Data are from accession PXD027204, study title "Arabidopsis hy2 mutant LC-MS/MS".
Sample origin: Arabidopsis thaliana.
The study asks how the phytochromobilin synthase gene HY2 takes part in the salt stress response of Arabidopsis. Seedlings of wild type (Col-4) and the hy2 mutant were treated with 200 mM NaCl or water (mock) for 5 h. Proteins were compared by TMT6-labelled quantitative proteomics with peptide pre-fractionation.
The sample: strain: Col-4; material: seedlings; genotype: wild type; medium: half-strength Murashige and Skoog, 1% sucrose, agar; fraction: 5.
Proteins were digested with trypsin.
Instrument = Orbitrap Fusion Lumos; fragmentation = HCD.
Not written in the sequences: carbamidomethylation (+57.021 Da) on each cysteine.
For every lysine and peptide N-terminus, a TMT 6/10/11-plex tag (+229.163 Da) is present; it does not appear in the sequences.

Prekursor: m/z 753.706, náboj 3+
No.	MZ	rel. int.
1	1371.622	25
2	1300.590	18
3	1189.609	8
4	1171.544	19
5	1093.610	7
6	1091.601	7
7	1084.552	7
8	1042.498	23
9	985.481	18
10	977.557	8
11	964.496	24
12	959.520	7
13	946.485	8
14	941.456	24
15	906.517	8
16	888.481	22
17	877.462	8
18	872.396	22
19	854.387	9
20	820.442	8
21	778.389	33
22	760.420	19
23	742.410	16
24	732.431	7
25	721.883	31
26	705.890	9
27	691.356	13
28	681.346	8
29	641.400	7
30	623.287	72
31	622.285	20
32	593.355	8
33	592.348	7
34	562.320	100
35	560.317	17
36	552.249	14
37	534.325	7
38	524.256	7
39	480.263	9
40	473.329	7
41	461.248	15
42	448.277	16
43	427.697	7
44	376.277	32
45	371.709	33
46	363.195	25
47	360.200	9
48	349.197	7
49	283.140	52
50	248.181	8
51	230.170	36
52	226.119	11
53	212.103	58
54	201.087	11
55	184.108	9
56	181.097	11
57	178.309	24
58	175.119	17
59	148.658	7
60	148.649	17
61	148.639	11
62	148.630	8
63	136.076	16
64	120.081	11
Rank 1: AFNPTQAEETYSMVTANR (very high, 99%)
PTMs: only the fixed ones | Bonds covered: 14 of 17 | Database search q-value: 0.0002 | From protein: Photosystem II D2 protein (psbD, P56761) | Protein's organism: Arabidopsis thaliana | Order not fixed by the main ion series: A1-F2, P4-T5, A16-N17
Ion assignments:
562.320	b3
230.170	tag ion
778.389	y7
1371.622	y12
941.456	y8
1042.498	y9
888.481	b6
1171.544	y10
760.420	b5
1300.590	y11
175.119	y1
560.317	y5
136.076	Y immonium
742.410	b5-H2O
448.277	b2
461.248	y4
691.356	y6
120.081	F immonium
360.200	y3
534.325	a3
959.520	b7